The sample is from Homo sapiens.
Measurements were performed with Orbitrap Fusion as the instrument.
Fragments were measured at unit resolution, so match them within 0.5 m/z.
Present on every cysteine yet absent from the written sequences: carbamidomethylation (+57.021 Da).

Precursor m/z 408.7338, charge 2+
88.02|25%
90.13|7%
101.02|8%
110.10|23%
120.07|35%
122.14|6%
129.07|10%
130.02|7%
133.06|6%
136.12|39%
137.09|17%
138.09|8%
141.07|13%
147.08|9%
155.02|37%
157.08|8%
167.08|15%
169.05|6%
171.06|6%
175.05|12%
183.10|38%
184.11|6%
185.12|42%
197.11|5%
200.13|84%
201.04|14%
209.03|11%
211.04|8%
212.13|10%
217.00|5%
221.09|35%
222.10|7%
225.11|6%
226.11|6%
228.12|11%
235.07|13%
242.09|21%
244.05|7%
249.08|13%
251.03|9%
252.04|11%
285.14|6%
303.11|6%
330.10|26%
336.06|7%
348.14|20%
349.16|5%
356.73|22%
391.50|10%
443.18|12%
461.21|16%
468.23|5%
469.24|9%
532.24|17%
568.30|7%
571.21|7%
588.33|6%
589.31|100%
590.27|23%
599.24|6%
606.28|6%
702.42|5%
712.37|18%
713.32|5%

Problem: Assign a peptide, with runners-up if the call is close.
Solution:
1) NLGALYR(+10.01) (prob. 0.99)

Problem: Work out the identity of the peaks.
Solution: {"immonium Y": 136.12, "y1-H2O+": 167.08, "y1+": 185.12, "a2+": 200.13, "b2-NH3+": 211.04, "b2+": 228.12, "b3+": 285.14, "y2-H2O+": 330.10, "y2+": 348.14, "y3-H2O+": 443.18, "y3+": 461.21, "b5+": 469.24, "y4+": 532.24, "y5+": 589.31, "y5+ isotope": 590.27, "y6+": 702.42}

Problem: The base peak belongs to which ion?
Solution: The peak at m/z 589.31 belongs to y5+, i.e. the last 5 residues (GALYR), charge 1+.